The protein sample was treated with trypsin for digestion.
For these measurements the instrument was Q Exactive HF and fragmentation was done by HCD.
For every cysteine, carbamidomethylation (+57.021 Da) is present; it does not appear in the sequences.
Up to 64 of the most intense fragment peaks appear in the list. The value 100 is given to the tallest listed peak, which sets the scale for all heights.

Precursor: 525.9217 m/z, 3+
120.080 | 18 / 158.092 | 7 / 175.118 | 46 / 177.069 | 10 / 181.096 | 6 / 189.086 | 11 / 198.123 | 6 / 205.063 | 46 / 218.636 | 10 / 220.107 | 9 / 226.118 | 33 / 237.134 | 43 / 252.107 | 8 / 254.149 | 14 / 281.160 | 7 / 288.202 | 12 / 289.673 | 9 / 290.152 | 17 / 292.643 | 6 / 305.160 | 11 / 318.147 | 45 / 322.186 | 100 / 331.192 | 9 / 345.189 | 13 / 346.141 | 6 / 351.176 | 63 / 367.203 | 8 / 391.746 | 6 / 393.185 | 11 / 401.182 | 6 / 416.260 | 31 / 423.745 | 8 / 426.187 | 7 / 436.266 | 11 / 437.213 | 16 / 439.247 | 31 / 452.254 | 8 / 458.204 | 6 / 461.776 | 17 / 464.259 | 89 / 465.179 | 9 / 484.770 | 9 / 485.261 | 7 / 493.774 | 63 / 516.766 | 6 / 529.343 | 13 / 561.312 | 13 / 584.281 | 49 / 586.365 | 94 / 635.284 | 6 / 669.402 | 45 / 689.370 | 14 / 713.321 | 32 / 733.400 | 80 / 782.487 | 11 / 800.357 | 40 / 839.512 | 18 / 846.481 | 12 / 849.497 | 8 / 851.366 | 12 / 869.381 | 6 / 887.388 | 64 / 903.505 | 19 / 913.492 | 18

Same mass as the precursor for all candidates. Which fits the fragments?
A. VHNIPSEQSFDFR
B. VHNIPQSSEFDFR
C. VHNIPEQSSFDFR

B
Series b and y, matched ions: 10 for A, 15 for B and 10 for C.

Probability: 99%
Identified fragments: immonium F 120.080; y1-NH3 158.092; y1 175.118; int. PQ-CO 198.123; int. PQ 226.118; b2 237.134; int. HN 252.107; b5^2 281.160; y4^2 292.643; y2-NH3 305.160; y2 322.186; b6^2 345.189; b3 351.176; a4 436.266; y3 437.213; b4 464.259; b5 561.312; y4 584.281; b6 689.370; y5 713.321; y6 800.357; y7-H2O 869.381; y7 887.388